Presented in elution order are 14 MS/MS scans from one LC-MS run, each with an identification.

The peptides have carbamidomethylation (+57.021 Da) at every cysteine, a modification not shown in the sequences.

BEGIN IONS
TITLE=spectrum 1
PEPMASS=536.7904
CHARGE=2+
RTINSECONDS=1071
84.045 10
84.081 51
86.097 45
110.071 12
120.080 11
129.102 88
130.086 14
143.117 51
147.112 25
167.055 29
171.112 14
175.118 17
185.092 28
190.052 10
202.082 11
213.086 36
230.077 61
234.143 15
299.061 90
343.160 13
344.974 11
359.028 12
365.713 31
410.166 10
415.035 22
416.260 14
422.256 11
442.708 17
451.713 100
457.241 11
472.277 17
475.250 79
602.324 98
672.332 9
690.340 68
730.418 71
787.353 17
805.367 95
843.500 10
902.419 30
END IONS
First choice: NDIKGEAVAR (confidence 99%)
Labelled peaks: immonium E-18 at 84.045, immonium K-17 at 84.081, immonium L/I at 86.097, y(1) at 175.118, a(2) at 202.082, b(2) at 230.077, b(3) at 343.160, y(7)(2+) at 365.713, y(4) at 416.260, y(8)(2+) at 422.256, y(6) at 602.324, y(7) at 730.418, y(8) at 843.500

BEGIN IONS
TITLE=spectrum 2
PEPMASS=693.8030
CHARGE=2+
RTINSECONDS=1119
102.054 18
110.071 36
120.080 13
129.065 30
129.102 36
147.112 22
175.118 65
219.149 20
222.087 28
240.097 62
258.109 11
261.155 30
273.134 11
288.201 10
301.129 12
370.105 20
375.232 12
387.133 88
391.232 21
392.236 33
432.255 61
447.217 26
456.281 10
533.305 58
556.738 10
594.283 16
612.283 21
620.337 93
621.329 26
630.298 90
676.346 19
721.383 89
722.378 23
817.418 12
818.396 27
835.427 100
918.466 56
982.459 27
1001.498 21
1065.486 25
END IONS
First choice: EQM(+15.99)M(+15.99)NTSTGSLR (confidence 99%)
Labelled peaks: a(1) at 102.054, y(1) at 175.118, b(2)-18 at 240.097, b(2) at 258.109, y(2) at 288.201, y(3) at 375.232, b(3)-18 at 387.133, y(4) at 432.255, y(5) at 533.305, y(10)-17(2+) at 556.738, y(6) at 620.337, y(7) at 721.383, y(8)-18 at 817.418, y(8)-17 at 818.396, y(8) at 835.427, y(9)-64 at 918.466, y(9) at 982.459

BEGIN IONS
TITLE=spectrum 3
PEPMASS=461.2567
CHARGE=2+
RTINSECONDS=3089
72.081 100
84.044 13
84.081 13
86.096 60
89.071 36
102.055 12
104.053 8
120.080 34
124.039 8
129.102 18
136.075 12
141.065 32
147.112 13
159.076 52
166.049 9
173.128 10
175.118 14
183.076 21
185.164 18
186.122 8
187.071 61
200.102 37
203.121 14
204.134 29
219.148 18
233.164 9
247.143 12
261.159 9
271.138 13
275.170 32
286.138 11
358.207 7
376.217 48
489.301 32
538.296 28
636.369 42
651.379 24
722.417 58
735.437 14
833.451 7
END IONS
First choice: GEVFITAGK (confidence 99%)
Labelled peaks: immonium V at 72.081, immonium E-18 at 84.044, immonium K-17 at 84.081, immonium L/I at 86.096, immonium E at 102.055, immonium F at 120.080, y(1)-18 at 129.102, y(1) at 147.112, a(2) at 159.076, y(2)-18 at 186.122, b(2) at 187.071, y(2) at 204.134, VF-28 internal at 219.148, FI-28 internal at 233.164, VF internal at 247.143, FI internal at 261.159, y(3) at 275.170, b(3) at 286.138, y(4)-18 at 358.207, y(4) at 376.217, y(5) at 489.301, y(6) at 636.369, y(7) at 735.437

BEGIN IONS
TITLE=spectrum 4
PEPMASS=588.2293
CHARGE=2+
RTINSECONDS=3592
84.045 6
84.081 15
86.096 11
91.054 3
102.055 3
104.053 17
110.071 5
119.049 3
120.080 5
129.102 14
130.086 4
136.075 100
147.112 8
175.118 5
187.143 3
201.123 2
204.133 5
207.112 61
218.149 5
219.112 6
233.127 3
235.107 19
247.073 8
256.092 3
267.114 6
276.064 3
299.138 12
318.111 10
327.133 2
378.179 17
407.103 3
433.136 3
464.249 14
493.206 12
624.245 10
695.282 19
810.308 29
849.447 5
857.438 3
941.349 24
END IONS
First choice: AYMDAMDCAK (confidence 99%)
Labelled peaks: immonium K-17 at 84.081, immonium M at 104.053, y(1)-18 at 129.102, y(1)-17 at 130.086, immonium Y at 136.075, y(1) at 147.112, y(2)-17 at 201.123, a(2) at 207.112, y(2) at 218.149, b(2) at 235.107, MD internal at 247.073, DC internal at 276.064, MDA internal at 318.111, y(3) at 378.179, MDC internal at 407.103, DAMD internal at 433.136, y(4) at 493.206, y(5) at 624.245, y(6) at 695.282, y(7) at 810.308, y(8) at 941.349

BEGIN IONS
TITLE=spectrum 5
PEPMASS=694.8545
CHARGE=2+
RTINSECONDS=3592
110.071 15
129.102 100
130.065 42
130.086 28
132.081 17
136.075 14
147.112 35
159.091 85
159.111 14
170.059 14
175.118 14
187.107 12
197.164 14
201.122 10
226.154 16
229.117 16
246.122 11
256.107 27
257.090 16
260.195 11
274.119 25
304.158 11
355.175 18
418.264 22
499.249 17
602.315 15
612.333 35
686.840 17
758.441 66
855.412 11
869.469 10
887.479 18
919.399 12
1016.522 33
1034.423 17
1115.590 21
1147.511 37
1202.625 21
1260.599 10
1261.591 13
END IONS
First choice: KILDEDEIEER (confidence 90%)
Labelled peaks: y(1) at 175.118, y(2) at 304.158, y(7) at 919.399, y(8) at 1034.423, y(9) at 1147.511, y(10) at 1260.599

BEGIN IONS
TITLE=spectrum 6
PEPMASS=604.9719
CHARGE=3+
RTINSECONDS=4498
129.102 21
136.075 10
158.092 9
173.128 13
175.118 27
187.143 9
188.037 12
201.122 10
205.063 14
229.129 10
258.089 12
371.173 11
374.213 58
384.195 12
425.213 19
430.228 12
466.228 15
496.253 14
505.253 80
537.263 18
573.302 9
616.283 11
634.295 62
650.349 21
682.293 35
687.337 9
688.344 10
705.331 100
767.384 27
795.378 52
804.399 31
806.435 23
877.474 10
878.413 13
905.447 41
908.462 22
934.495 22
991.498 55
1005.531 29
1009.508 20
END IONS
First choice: LSSHPCIITVAEMGAAR (confidence 99%)
Labelled peaks: y(1)-17 at 158.092, a(2) at 173.128, y(1) at 175.118, b(2) at 201.122, y(2)-17 at 229.129, PC internal at 258.089, PCI internal at 371.173, y(4) at 374.213, b(4) at 425.213, b(9)-18(2+) at 496.253, y(5) at 505.253, y(6)-18 at 616.283, y(6) at 634.295, b(6) at 682.293, y(7) at 705.331, a(7) at 767.384, b(7) at 795.378, y(8) at 804.399, y(9) at 905.447, b(8) at 908.462, b(9)-18 at 991.498, b(9) at 1009.508
Further peaks fit a co-eluting peptide: GM(+15.99)AGAGVLAGFDK, 2+, precursor 605.30. Ions: b(2) at 205.063, y(4) at 466.228, y(5) at 537.263, y(6) at 650.349, y(8) at 806.435, y(9) at 877.474, y(10) at 934.495, y(11) at 1005.531

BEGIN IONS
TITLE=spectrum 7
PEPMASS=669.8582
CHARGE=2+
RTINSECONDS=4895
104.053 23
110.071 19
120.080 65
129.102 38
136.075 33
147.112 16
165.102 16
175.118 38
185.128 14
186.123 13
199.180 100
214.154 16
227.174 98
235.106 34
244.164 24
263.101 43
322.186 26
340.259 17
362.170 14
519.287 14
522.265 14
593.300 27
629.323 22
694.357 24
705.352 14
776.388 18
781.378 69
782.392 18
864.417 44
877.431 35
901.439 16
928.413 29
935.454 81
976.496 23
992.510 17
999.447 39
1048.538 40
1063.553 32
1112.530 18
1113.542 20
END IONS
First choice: LLLAM(+15.99)STAAEFR (confidence 99%)
Labelled peaks: immonium M at 104.053, immonium F at 120.080, y(1) at 175.118, LA internal at 185.128, a(2) at 199.180, b(2) at 227.174, y(2) at 322.186, b(3) at 340.259, y(4) at 522.265, y(5) at 593.300, y(6) at 694.357, y(7) at 781.378, y(8)-64 at 864.417, y(8) at 928.413, y(9)-64 at 935.454, y(9) at 999.447, y(10)-64 at 1048.538, y(10) at 1112.530, y(10)+i at 1113.542

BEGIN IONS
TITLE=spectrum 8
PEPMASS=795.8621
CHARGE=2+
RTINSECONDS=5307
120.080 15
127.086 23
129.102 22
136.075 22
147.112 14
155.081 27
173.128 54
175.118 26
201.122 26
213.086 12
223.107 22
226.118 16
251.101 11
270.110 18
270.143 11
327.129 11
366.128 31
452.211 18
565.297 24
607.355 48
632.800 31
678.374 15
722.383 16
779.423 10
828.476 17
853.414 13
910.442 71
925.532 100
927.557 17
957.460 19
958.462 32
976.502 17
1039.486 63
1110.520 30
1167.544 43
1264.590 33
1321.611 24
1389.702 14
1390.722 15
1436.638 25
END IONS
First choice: GPDGPGAEGMDSVVFR (confidence 99%)
Labelled peaks: immonium F at 120.080, a(2) at 127.086, b(2) at 155.081, y(1) at 175.118, PD internal at 213.086, PGA internal at 226.118, b(3) at 270.110, b(4) at 327.129, y(5) at 607.355, y(12)(2+) at 632.800, y(6) at 722.383, y(7) at 853.414, y(8) at 910.442, y(9) at 1039.486, y(10) at 1110.520, y(11) at 1167.544, y(12) at 1264.590, y(13) at 1321.611, y(14) at 1436.638

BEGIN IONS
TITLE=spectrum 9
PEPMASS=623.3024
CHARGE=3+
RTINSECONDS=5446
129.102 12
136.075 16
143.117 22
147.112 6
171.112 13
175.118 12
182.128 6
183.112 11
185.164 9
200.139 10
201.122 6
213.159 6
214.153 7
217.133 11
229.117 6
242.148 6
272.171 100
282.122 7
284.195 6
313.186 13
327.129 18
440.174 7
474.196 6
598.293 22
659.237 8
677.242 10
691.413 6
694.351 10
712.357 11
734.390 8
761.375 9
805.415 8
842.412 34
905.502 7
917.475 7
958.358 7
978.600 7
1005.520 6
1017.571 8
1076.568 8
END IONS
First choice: QALLGGGDAQDPFPNDPR (confidence 90%)
Labelled peaks: LG-28 internal at 143.117, LG internal at 171.112, y(1) at 175.118, y(2) at 272.171, LLG internal at 284.195, b(3) at 313.186, PND internal at 327.129, FPND internal at 474.196, y(5) at 598.293, b(8)-18 at 694.351, b(8) at 712.357, y(7) at 842.412

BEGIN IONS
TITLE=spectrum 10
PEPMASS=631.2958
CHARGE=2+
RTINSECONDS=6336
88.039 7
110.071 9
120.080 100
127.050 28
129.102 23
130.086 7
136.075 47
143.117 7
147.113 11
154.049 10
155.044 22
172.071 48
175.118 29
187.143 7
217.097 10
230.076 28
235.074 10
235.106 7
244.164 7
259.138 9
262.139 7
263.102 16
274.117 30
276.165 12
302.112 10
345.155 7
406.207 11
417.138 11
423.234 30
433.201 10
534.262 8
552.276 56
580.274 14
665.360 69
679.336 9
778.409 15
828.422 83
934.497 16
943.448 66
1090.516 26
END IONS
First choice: GNFDYLEFTR (confidence 99%)
Labelled peaks: immonium D at 88.039, immonium F at 120.080, immonium Y at 136.075, b(2)-17 at 155.044, b(2) at 172.071, y(1) at 175.118, FD-28 internal at 235.106, y(2)-17 at 259.138, FD internal at 263.102, y(2) at 276.165, b(3)-17 at 302.112, y(3)-17 at 406.207, b(4)-17 at 417.138, y(3) at 423.234, y(4)-18 at 534.262, y(4) at 552.276, y(5) at 665.360, y(6) at 828.422, y(7) at 943.448, y(8) at 1090.516
Further peaks fit a co-eluting peptide: DNVGVVVFGNDK, 2+, precursor 631.82. Ions: y(1) at 147.113, b(2) at 230.076, y(2) at 262.139, y(4) at 433.201, y(5) at 580.274, y(6) at 679.336, y(7) at 778.409, y(9) at 934.497

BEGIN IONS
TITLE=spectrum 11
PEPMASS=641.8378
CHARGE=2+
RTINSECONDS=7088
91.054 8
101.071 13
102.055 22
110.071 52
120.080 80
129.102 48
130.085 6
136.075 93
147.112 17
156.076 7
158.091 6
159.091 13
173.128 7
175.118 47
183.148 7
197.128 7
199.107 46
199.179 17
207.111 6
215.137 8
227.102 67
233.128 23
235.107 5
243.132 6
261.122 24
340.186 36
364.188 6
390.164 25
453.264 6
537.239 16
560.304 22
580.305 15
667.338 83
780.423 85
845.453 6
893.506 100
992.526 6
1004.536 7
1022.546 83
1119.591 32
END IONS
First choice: YPELLSYLER (confidence 99%)
Labelled peaks: immonium E at 102.055, immonium Y at 136.075, y(1)-17 at 158.091, y(1) at 175.118, PE-28 internal at 199.107, EL-28 internal at 215.137, PE internal at 227.102, a(2) at 233.128, EL internal at 243.132, b(2) at 261.122, PEL internal at 340.186, b(3) at 390.164, y(9)(2+) at 560.304, y(4) at 580.305, y(5) at 667.338, y(6) at 780.423, y(7) at 893.506, y(8)-18 at 1004.536, y(8) at 1022.546, y(9) at 1119.591

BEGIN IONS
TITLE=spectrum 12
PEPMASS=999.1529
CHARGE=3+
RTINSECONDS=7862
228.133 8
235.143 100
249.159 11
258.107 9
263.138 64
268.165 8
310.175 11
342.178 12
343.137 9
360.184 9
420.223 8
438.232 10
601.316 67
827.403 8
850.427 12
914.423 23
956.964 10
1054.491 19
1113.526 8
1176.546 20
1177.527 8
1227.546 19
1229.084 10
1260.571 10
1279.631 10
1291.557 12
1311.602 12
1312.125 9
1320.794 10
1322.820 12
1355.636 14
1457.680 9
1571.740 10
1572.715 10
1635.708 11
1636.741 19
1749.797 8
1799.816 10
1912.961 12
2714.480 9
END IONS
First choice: VYLTANNLMLNITDKDFDSM(+15.99)LEQYK (confidence 90%)
Labelled peaks: NL internal at 228.133, a(2) at 235.143, EQ internal at 258.107, b(2) at 263.138, y(2) at 310.175, NNL internal at 342.178, y(3)-18 at 420.223, y(3) at 438.232, y(6) at 827.403, y(7)-64 at 850.427, y(7) at 914.423, y(9) at 1176.546, y(10)-64 at 1227.546, b(22)(2+) at 1279.631, y(10) at 1291.557, y(11)-64 at 1355.636, y(13) at 1635.708

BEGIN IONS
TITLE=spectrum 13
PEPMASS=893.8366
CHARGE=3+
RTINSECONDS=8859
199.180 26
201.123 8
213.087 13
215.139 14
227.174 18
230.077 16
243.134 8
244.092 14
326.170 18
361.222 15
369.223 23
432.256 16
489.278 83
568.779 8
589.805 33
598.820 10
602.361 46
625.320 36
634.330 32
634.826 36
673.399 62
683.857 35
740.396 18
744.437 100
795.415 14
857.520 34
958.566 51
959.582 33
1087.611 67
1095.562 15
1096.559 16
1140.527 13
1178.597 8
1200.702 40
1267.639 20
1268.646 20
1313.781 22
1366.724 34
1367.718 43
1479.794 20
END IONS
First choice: IIGCTHITAQTAVLIETLAALGASVR (confidence 99%)
Labelled peaks: a(2) at 199.180, IT internal at 215.139, b(2) at 227.174, IE internal at 243.134, y(3) at 361.222, y(4) at 432.256, y(5) at 489.278, b(11)-18(2+) at 589.805, y(6) at 602.361, b(12)-18(2+) at 625.320, b(12)(2+) at 634.330, b(12)(2+)+i at 634.826, y(7) at 673.399, b(13)(2+) at 683.857, b(14)(2+) at 740.396, y(8) at 744.437, b(7) at 795.415, y(9) at 857.520, y(10) at 958.566, y(11) at 1087.611, b(10) at 1095.562, b(10)+i at 1096.559, b(11)-18 at 1178.597, y(12) at 1200.702, b(12) at 1267.639, b(12)+i at 1268.646, y(13) at 1313.781, b(13) at 1366.724, b(13)+i at 1367.718, b(14) at 1479.794

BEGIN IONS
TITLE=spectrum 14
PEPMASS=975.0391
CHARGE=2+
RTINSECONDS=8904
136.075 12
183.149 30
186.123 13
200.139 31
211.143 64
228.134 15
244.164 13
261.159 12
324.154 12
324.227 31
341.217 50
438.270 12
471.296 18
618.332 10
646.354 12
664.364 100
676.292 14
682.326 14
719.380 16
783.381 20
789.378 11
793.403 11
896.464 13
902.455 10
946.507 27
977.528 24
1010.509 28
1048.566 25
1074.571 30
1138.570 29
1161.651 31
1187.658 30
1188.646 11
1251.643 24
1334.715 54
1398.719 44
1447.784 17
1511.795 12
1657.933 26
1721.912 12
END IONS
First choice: NIPLIFLQNITGFM(+15.99)VGR (confidence 99%)
Labelled peaks: a(2) at 200.139, b(2) at 228.134, IPL internal at 324.227, b(4) at 438.270, PLIF internal at 471.296, y(6)-64 at 618.332, y(6) at 682.326, y(7)-64 at 719.380, y(7) at 783.381, y(8) at 896.464, y(9)-64 at 946.507, y(9) at 1010.509, y(10)-64 at 1074.571, y(10) at 1138.570, y(11)-64 at 1187.658, y(11) at 1251.643, y(12)-64 at 1334.715, y(12) at 1398.719, y(13) at 1511.795, y(15)-64 at 1657.933, y(15) at 1721.912

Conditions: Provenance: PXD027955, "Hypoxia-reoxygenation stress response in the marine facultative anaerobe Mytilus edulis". Material from Mytilus edulis was analysed. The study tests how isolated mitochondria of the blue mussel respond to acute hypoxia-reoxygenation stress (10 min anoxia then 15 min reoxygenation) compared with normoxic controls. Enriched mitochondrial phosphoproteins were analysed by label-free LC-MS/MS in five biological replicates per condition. Protein cleavage by trypsin. The experiment used Q Exactive as its mass spectrometer.